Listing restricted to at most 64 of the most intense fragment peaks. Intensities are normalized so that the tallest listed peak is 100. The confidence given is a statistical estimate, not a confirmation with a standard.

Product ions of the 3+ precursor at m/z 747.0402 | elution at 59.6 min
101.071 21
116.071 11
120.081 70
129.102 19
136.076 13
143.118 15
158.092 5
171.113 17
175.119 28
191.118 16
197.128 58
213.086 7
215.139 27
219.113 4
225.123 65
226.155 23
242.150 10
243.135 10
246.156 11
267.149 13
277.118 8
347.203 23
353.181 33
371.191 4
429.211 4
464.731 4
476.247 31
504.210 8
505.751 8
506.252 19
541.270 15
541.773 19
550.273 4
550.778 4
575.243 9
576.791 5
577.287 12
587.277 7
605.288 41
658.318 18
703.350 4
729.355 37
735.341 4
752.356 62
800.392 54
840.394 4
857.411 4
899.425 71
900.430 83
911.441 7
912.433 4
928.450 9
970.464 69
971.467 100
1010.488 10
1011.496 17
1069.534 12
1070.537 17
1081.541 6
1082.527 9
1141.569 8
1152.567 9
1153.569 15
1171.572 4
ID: [Acetyl]-TVQPKPDYGAAVAFFEETAR
Conf.: probable
PTMs: acetylation on the N-terminus; Elemental formula: C102H151N25O32; Theoretical neutral mass: 2238.0957 Da; Mass error: +1.4 ppm; Explained intensity: 63%; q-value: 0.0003; Source protein: Aminoacylase-1 (ACY1, Q03154); Protein positions: 24-43
Interpreted peaks:
101.071 Imm-Q
116.071 a1
120.081 Imm-F
136.076 Imm-Y
143.118 internal AV-CO
158.092 y1-NH3
171.113 internal AV
175.119 y1
191.118 internal AF-CO
213.086 internal PD
215.139 a2
219.113 internal AF
225.123 b2-H2O
226.155 internal PK
242.150 internal AAV
243.135 b2
246.156 y2
277.118 internal FE
347.203 y3
353.181 b3-H2O
371.191 b3
476.247 y4
504.210 internal PDYGA
505.751 b9-H2O²⁺
541.270 b10-H2O²⁺
541.773 b10-H2O²⁺+i
550.273 b10²⁺
550.778 b10²⁺+i
575.243 internal PDYGAA
576.791 b11-H2O²⁺
587.277 y5-H2O
605.288 y5
658.318 internal PKPDYG
752.356 y6
899.425 y7
970.464 y8
1010.488 b9-H2O
1069.534 y9
1081.541 b10-H2O
1082.527 b10-NH3
1152.567 b11-H2O

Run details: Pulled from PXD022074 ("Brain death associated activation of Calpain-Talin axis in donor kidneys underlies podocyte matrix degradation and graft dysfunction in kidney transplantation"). organism=Homo sapiens. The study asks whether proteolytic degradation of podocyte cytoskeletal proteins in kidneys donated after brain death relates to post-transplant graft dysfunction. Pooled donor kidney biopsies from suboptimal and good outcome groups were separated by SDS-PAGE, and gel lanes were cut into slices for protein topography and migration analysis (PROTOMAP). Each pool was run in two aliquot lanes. Experimental condition: run type: fraction series; material: kidney cortex biopsy, pooled; fraction: gel slice 14. Proteins were digested with trypsin. Instrument for these spectra: Q Exactive HF.